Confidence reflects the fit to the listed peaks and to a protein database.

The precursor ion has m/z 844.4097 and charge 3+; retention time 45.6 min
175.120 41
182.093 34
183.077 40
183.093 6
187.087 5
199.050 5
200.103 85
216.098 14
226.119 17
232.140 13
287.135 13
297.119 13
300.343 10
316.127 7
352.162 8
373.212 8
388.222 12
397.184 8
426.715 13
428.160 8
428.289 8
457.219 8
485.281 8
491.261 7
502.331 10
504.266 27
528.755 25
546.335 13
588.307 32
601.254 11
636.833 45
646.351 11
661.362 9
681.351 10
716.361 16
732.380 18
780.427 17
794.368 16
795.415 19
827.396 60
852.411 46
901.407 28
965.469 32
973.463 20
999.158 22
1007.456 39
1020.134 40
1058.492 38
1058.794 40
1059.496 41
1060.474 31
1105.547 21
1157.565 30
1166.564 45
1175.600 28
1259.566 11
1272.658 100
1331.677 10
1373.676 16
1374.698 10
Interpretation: AQSQDATTFAHTPPPAQTATASGFK, 0.90
Modified residues: none
Molecular formula: C110H167N31O38
Theoretical neutral mass: 2530.2088 Da
Share of listed intensity explained: 38%
Cleavages seen: 6 of 24
Source protein: Histone-lysine N-methyltransferase SETD1B (Setd1b, Q8CFT2)
Residues: 361-385
Protein's organism: Mus musculus
Precursor neutral mass: 2530.207 Da
Order not fixed by the main ion series: A1-Q2, Q4-A6, T7-T12, P14-T18, A19-K25
Fragment assignments: 1272.658 (y13), 200.103 (b2), 1166.564 (y23++), 636.833 (y13++), 183.077 (b2-NH3), 182.093 (b2-H2O), 588.307 (y12++), 1157.565 (y23-H2O++), 1175.600 (y12), 216.098 (internal ASG), 287.135 (b3), 1259.566 (b12), 601.254 (b6), 681.351 (y7), 457.219 (internal TFAH), 397.184 (b4-H2O), 491.261 (internal PPPAQ)

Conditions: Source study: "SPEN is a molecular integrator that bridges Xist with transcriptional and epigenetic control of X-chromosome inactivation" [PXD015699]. The sample analysed here came from Mus musculus. Conditions of this sample: material: nuclear extract; extract: GFP-trap immunoprecipitate. The peptides come from proteins digested with trypsin. These are HCD spectra acquired on Q Exactive HF-X.